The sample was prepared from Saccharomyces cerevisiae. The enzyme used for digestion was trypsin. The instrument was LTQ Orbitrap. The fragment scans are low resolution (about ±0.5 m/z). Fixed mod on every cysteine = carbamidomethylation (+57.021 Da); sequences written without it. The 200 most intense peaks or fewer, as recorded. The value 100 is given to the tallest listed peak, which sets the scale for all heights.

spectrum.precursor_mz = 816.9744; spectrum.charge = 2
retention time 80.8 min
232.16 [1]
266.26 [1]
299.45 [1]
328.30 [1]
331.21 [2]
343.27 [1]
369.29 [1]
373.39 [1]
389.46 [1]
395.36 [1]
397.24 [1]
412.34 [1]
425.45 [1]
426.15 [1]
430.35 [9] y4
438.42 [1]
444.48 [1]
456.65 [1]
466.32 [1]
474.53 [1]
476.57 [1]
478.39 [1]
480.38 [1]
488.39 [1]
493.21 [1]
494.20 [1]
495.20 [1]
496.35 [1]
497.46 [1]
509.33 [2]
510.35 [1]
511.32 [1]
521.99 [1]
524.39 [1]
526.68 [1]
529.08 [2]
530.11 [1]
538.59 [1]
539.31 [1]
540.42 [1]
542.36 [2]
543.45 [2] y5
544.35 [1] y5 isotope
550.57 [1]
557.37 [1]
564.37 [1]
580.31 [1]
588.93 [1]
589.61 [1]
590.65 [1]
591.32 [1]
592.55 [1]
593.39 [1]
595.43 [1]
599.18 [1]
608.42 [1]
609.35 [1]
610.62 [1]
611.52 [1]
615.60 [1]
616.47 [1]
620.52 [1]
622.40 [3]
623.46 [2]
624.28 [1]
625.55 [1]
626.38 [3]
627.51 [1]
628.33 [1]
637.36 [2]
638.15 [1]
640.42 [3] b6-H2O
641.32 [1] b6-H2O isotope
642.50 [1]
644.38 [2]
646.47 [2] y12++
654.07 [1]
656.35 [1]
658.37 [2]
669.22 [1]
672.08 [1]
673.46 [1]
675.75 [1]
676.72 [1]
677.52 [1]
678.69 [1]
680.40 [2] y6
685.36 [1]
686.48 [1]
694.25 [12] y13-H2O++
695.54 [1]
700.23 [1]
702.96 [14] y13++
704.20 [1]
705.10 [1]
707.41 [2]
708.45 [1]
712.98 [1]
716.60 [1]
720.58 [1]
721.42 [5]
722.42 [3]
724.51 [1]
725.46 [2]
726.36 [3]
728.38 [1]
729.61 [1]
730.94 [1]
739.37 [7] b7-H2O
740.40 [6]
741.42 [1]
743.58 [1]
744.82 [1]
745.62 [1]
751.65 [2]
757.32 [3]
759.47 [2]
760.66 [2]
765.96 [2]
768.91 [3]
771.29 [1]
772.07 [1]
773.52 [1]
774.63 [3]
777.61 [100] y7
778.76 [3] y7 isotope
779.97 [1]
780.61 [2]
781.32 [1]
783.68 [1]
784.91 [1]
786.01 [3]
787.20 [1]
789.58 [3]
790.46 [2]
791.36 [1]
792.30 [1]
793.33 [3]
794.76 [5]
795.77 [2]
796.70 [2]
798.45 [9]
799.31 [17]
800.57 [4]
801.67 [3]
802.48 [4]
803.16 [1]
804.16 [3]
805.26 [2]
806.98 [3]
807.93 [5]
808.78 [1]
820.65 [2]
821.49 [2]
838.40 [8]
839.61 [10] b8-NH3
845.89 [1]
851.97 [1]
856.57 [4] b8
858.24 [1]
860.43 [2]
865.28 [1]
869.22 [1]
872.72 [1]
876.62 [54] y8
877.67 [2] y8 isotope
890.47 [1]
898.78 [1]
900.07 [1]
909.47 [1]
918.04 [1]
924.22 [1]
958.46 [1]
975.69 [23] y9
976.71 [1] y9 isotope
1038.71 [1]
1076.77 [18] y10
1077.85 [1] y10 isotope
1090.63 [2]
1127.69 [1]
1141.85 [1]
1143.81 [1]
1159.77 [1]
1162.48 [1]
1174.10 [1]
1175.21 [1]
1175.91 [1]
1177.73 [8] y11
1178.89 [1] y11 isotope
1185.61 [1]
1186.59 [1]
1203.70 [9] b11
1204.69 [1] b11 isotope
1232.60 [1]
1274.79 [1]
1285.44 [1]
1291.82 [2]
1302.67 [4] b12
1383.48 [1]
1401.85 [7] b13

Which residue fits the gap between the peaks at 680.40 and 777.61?
For a gap of 97.21, the match is proline (P), with residue mass 97.05.

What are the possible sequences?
{"IDLNTTVVPHIVVGR": "99%"}

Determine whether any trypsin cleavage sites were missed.
Missed cleavages: none.